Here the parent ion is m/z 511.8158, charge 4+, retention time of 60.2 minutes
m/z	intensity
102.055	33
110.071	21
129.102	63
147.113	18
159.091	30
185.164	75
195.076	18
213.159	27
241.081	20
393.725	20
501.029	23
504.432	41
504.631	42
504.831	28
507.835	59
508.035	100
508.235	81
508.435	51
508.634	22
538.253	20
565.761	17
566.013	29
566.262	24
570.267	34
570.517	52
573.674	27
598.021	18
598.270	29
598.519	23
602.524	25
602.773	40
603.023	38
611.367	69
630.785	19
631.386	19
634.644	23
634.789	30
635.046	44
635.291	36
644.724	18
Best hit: LVLSKNKPLVVQFQKFR (0.60)
Measured neutral mass: 2043.234 Da
Peak assignments: a2 (185.164) | b2 (213.159) | y14+++ (573.674) | y15+++ (611.367) | y10++ (631.386)

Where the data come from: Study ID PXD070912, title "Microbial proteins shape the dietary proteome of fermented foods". Sample conditions: material: tempeh; extract: SDS lysate, S-Trap tryptic peptides. The enzyme used for digestion was trypsin. The peptide ions were fragmented by HCD; the mass spectrometer was Orbitrap Exploris 480.